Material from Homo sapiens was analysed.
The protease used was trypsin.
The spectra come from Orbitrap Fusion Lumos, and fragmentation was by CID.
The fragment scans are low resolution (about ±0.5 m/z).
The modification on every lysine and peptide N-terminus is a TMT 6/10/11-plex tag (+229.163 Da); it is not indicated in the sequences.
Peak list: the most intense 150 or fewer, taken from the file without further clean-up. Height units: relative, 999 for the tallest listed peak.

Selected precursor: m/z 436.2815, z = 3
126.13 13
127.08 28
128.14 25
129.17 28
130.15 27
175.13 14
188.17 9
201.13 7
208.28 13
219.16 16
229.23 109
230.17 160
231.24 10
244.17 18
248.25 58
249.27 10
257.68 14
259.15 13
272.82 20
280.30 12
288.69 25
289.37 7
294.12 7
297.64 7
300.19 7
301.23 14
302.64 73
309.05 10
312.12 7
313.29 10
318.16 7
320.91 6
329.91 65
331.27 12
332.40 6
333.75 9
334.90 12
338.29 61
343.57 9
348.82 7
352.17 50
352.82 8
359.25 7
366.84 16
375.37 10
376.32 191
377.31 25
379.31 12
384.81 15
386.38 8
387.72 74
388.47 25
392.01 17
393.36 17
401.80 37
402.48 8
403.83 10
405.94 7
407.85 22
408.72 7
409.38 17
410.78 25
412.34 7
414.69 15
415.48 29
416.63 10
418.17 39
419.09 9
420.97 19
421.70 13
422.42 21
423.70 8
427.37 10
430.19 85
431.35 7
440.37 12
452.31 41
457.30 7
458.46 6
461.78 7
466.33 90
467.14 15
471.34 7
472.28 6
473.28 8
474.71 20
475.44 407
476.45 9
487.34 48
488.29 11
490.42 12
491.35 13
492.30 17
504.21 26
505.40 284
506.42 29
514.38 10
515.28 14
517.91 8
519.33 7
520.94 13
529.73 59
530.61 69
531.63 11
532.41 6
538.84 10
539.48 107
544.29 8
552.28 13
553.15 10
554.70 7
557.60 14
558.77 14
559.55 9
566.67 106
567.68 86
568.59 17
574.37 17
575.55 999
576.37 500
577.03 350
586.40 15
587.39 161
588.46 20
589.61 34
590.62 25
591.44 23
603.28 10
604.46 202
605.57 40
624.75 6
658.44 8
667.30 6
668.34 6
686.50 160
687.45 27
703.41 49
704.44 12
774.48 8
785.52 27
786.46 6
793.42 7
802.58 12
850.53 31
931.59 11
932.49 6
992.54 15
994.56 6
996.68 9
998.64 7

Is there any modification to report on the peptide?
No.

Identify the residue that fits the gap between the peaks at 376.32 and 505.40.
With a residue mass of 129.04, glutamate (E) matches the gap of 129.08.

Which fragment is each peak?
376.32 is y1 +K, 505.40 is y2 +E, 850.53 is y5 +FVV, 229.23 is b2++ +AR, 401.80 is b5++ +FVV, 466.33 is b6++ +E, 487.34 is y2-H2O, 785.52 is b5-NH3, 587.39 is b3-NH3 or y3-NH3, 604.46 is y3 or b3, 686.50 is y4-NH3 or b4-NH3, 377.31 is y1 13C, 488.29 is y2-H2O 13C, 506.42 is y2 13C, 786.46 is b5-NH3 13C

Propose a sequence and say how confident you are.
1. ARFVVEK [0.95]